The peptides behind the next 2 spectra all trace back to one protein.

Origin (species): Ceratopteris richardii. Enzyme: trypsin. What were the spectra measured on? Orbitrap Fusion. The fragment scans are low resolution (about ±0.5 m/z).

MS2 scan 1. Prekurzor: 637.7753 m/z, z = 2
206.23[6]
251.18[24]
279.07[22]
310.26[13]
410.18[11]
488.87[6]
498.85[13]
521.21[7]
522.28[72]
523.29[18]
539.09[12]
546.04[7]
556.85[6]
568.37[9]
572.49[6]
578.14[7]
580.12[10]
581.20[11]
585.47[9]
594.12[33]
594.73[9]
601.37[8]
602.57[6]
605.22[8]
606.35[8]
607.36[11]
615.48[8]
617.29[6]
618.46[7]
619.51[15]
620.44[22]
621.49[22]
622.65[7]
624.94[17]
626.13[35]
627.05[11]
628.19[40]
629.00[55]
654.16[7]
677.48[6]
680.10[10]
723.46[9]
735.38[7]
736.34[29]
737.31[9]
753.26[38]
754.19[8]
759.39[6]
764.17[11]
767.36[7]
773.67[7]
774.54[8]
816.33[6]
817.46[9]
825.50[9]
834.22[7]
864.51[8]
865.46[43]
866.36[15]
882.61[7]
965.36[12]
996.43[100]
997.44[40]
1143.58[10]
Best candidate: MFMEDVPDYK
Reliability: confident, 99%
Competing matches: none in contention
Annotated peaks:
mz,ion
251.18,a(2)
279.07,b(2)
310.26,y(2)
410.18,b(3)
498.85,y(8)++
521.21,b(4)-H2O
522.28,y(4)
523.29,y(4) isotope
539.09,b(4)
572.49,y(9)++
629.00,p-H2O++
654.16,b(5)
735.38,b(6)-H2O
736.34,y(6)
737.31,y(6) isotope
753.26,b(6)
754.19,b(6) isotope
865.46,y(7)
866.36,y(7) isotope
965.36,b(8)
996.43,y(8)
997.44,y(8) isotope
1143.58,y(9)

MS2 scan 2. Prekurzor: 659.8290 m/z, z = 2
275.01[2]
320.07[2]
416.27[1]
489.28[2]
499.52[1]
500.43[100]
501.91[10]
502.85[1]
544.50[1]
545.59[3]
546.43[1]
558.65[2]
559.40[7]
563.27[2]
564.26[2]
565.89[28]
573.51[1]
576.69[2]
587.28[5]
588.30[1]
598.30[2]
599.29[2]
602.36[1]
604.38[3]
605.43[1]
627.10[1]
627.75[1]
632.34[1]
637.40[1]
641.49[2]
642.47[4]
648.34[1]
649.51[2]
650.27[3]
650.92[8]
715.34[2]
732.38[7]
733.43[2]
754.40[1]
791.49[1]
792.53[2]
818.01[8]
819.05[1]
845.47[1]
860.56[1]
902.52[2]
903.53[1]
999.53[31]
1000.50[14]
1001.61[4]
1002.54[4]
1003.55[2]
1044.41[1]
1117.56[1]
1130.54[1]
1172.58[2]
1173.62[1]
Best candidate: GMMPGIQDTLQK
Reliability: confident, 99%
Competing matches: none in contention
Annotated peaks:
mz,ion
489.28,y(4)
500.43,y(9)++
565.89,y(10)++
604.38,y(5)
605.43,y(5) isotope
650.92,p-H2O++
732.38,y(6)
733.43,y(6) isotope
902.52,y(8)
903.53,y(8) isotope
999.53,y(9)
1000.50,y(9) isotope
1172.58,b(11)
1173.62,b(11) isotope

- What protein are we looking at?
  Ferredoxin--NADP reductase, chloroplastic (KP509_29G022800, A0A8T2R720).

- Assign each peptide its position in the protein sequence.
  MFMEDVPDYK (250-259), GMMPGIQDTLQK (341-352).

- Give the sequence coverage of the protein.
  Coverage 6% (22/379 residues).